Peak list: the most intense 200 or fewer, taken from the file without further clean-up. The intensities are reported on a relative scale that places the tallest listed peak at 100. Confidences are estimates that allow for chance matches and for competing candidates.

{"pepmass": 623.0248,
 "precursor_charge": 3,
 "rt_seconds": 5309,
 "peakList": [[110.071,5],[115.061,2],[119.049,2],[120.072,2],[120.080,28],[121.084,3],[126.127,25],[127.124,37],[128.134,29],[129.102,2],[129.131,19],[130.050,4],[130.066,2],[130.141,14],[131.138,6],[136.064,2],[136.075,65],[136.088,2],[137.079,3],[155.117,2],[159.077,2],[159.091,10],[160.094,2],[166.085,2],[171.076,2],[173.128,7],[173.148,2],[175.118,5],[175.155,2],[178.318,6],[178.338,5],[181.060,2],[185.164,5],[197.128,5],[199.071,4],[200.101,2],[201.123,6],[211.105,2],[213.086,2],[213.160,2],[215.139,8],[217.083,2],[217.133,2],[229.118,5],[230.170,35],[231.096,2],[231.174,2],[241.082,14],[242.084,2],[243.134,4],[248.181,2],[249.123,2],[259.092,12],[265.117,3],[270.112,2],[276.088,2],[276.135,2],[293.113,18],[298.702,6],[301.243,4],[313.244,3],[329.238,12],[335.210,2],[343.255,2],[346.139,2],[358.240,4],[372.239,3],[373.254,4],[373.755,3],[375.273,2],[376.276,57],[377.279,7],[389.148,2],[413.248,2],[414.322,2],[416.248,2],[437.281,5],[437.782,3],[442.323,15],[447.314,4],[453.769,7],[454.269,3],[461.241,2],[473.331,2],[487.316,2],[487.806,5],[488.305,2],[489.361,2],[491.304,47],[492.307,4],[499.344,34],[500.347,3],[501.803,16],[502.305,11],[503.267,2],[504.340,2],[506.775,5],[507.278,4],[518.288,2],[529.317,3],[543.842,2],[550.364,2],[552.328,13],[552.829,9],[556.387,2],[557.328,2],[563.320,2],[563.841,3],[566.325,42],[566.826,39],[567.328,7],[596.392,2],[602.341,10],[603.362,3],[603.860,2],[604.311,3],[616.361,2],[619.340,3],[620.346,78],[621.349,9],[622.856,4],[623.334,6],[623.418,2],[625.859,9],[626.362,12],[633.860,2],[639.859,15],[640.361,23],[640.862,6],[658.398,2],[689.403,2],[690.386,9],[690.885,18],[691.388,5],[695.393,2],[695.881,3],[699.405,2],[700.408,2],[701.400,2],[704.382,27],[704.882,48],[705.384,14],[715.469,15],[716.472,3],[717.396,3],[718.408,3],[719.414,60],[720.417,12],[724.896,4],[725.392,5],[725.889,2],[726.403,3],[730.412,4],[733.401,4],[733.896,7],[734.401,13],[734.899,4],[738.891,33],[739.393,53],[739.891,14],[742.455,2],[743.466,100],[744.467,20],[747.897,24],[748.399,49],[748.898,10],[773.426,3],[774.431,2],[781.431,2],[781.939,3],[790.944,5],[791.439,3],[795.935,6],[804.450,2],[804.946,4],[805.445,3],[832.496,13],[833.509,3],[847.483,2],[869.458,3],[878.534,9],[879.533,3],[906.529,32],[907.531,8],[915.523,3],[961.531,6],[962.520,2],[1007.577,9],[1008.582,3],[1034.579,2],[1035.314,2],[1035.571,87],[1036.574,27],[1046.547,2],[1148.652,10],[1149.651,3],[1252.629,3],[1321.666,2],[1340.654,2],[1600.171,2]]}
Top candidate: [+229.1629]-VIGPFYEIVEDK[+229.1629] (99%)
Molecular formula: C83[13C]8H141N15[15N]2O24; Calculated mass: 1866.0544 Da; Error: -1.0 ppm; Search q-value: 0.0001; Source protein: Acyl-CoA-binding domain-containing protein 5 (ACBD5, Q5T8D3); Species: Homo sapiens; Order not shown by the fragments: none
Labelled peaks: 120.080 is imm(F); 121.084 is imm(F) iso1; 126.127 is tag reporter; 127.124 is tag reporter; 128.134 is tag reporter; 129.131 is tag reporter; 130.141 is tag reporter; 131.138 is tag reporter; 136.075 is imm(Y); 137.079 is imm(Y) iso1; 185.164 is internal IV-CO; 201.123 is internal VE-CO; 213.160 is internal IV; 215.139 is internal EI-CO; 229.118 is internal VE; 230.170 is cleaved tag; 231.174 is cleaved tag iso1; 243.134 is internal EI; 265.117 is internal YE-CO; 293.113 is internal YE; 301.243 is a1; 329.238 is b1; 376.276 is y1; 377.279 is y1 iso1; 442.323 is b2; 491.304 is y2; 492.307 is y2 iso1; 499.344 is b3; 500.347 is b3 iso1; 596.392 is b4; 602.341 is y3-H2O; 620.346 is y3; 621.349 is y3 iso1; 701.400 is y4-H2O; 715.469 is a5; 716.472 is a5 iso1; 719.414 is y4; 720.417 is y4 iso1; 743.466 is b5; 744.467 is b5 iso1; 832.496 is y5; 878.534 is a6; 879.533 is a6 iso1; 906.529 is b6; 907.531 is b6 iso1; 1007.577 is a7; 1008.582 is a7 iso1; 1035.571 is b7; 1036.574 is b7 iso1; 1148.652 is b8; 1149.651 is b8 iso1

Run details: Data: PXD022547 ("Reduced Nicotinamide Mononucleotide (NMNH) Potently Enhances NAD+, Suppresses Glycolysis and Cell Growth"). The sample originates from Homo sapiens. The sample: material: cultured cells. Protein digestion was performed with trypsin. Instrument used: Orbitrap Fusion Lumos. Fragmentation used: HCD.